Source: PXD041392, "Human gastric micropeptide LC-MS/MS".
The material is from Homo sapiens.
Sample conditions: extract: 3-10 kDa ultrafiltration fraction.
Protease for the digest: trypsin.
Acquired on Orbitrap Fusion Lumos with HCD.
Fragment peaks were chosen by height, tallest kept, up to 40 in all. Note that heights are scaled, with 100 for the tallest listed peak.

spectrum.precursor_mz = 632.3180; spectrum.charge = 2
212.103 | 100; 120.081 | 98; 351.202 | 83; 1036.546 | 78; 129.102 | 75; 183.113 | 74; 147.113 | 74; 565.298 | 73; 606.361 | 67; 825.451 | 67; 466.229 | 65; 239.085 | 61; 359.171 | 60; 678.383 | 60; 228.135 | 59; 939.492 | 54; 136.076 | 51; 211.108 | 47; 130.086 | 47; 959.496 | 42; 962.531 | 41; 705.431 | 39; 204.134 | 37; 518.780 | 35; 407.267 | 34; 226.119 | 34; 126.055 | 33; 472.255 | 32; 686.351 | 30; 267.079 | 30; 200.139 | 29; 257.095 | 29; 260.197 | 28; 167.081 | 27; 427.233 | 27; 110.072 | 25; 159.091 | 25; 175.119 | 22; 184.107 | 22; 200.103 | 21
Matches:
1. [+26.0157]-QM[+15.9949]EQVAQFLK - 90%
Modified residues: an acetaldehyde adduct on the N-terminus and oxidation on M2
Monoisotopic mass: 1262.6329 Da
Error: -9.1 ppm
Matched intensity: 27%
Cleavages seen: 6 of 9
Source protein: Transgelin (TAGLN, Q01995)
Order taken from the database: Q1-M2, E3-Q4, A6-Q7
Assignments: 120.08 -> F immonium, 129.10 -> y1-H2O, 147.11 -> y1, 606.36 -> y5, 130.09 -> y1-NH3, 962.53 -> y8, 705.43 -> y6, 407.27 -> y3, 260.20 -> y2, 427.23 -> QVAQ internal